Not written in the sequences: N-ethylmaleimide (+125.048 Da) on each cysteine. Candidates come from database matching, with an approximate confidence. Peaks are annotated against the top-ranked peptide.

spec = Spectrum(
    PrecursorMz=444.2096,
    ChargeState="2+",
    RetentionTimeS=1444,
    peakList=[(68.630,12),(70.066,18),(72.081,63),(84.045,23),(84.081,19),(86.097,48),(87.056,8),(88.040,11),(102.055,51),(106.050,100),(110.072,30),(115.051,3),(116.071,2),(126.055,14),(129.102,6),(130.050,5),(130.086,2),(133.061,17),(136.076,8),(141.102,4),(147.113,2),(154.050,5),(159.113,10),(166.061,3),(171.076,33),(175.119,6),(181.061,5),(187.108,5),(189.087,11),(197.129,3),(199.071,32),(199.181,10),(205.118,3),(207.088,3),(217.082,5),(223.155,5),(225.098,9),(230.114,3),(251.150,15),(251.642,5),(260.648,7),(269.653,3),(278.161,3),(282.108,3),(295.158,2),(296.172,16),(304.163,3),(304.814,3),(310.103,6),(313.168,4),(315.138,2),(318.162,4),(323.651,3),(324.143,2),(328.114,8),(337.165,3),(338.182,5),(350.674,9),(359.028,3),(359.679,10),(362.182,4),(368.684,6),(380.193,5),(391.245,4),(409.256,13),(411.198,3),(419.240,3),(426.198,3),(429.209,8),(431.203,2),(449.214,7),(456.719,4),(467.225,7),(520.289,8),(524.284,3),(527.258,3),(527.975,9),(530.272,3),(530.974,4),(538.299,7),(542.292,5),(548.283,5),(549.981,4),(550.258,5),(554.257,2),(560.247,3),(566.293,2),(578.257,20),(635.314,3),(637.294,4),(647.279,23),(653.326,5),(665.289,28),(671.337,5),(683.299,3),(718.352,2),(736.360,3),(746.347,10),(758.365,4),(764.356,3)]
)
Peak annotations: 106.050: y(1), 205.118: y(2), 429.209: y(4), 542.292: y(5), 671.337: y(6), 758.365: y(7), 217.082: b(2), 683.299: b(6), 88.040: y(1)-H2O, 187.108: y(2)-H2O, 411.198: y(4)-H2O, 524.284: y(5)-H2O, 653.326: y(6)-H2O, 199.071: b(2)-H2O, 328.114: b(3)-H2O, 578.257: b(5)-H2O, 665.289: b(6)-H2O, 764.356: b(7)-H2O, 102.055: a(1), 189.087: a(2), 207.088: int(HS-H2O), 223.155: int(LH-CO), 225.098: int(HS), 251.150: int(LH), 338.182: int(LHS), 362.182: int(ELH-H2O), 380.193: int(ELH), 467.225: int(SELH), 72.081: Imm-V, 84.045: Imm-E-H2O, 86.097: Imm-L/I, 110.072: Imm-H
Candidate: ESELHSVS 0.99
Modifications: none
Elemental formula: C36H58N10O16
Mass error: +1.6 ppm
Share of listed intensity explained: 55%
From protein: Myosin-4 (unc-54, P02566)
Species: Caenorhabditis elegans
Measured neutral mass: 886.405 Da
Specificity: one end was not made by the enzyme
Stretches of unproven order: H5-S6

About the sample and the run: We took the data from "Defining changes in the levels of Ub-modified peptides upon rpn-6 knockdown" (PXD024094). The sample analysed here came from Caenorhabditis elegans. Study of how proteasome loss changes ubiquitinated peptides in young adult Caenorhabditis elegans. Day-5 adult worms were fed control vector RNAi or rpn-6 RNAi, and diGly-modified peptides were enriched and quantified label-free. Sample details: material: whole worms; genotype: wild type; time: day 5 of adulthood; extract: diGly (K-ε-GG) peptide enrichment; treatment: vector RNAi (control). Proteolysis was carried out with trypsin. Instrument: Q Exactive HF (fragmentation by HCD).